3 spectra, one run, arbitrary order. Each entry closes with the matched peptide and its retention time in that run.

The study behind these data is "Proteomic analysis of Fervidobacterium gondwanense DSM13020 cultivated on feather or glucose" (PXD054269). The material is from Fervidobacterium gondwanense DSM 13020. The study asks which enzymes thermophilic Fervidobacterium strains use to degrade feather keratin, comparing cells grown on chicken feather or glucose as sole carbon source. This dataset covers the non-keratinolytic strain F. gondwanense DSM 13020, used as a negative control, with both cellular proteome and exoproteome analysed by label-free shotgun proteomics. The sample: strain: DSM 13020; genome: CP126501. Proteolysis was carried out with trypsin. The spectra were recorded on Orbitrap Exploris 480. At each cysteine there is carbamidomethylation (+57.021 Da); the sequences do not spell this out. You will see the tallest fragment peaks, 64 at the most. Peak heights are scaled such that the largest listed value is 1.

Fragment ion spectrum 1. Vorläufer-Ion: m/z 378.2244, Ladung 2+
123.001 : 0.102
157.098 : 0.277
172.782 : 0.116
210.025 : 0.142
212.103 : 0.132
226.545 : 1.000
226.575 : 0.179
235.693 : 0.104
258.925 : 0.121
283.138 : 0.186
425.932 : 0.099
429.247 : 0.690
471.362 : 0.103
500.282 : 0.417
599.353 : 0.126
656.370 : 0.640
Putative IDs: {"VGVAPNAK": "firm"}
Assigned peaks: 157.098: b2 | 212.103: int PN | 283.138: int APN | 429.247: y4 | 500.282: y5 | 599.353: y6 | 656.370: y7
tR = 27.3 min

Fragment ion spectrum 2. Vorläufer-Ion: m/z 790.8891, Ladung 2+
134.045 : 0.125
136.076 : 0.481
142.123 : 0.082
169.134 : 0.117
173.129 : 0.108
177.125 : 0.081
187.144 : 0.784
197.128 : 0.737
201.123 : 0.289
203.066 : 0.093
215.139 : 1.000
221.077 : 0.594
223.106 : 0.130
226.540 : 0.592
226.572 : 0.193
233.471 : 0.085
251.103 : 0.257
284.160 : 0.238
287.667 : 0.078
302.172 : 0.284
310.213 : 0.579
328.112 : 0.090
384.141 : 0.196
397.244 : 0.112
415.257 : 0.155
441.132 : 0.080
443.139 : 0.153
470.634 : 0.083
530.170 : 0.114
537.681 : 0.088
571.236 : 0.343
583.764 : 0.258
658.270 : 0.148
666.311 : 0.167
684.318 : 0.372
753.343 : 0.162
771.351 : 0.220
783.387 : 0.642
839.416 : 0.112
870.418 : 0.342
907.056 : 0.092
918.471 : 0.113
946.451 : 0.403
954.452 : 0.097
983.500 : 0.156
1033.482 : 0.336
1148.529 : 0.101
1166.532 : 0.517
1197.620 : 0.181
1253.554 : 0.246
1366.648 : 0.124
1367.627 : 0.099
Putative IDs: {"ITLSPDDDKLVYSD": "firm"}
Assigned peaks: 134.045: y1 | 136.076: immonium Y | 173.129: int LS-CO | 187.144: a2 | 197.128: b2-H2O | 201.123: int LS | 203.066: y2-H2O | 215.139: b2 | 221.077: y2 | 223.106: int YS-CO | 251.103: int YS | 284.160: int TLS-H2O | 302.172: int TLS | 310.213: b3-H2O | 328.112: int PDD | 384.141: y3 | 397.244: b4-H2O | 415.257: b4 | 443.139: int PDDD | 571.236: int PDDDK | 583.764: y10^2 | 684.318: int PDDDKL | 839.416: y7 | 954.452: y8 | 1166.532: y10 | 1253.554: y11 | 1366.648: y12
tR = 66.2 min

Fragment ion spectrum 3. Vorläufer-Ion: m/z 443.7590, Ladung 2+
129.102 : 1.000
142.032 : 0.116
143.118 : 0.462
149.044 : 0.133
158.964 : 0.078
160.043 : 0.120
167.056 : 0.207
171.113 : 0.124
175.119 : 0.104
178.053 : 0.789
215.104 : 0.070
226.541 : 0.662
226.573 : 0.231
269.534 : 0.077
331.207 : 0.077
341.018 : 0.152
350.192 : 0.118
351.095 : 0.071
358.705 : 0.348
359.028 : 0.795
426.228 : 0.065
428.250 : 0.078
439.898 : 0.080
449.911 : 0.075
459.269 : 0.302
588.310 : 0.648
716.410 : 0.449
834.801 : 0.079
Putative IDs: {"GLKEQGVR": "firm"}
Assigned peaks: 143.118: a2 | 171.113: b2 | 175.119: y1 | 331.207: y3 | 350.192: y6-NH3^2 | 358.705: y6^2 | 428.250: b4 | 459.269: y4 | 588.310: y5 | 716.410: y6
tR = 21.1 min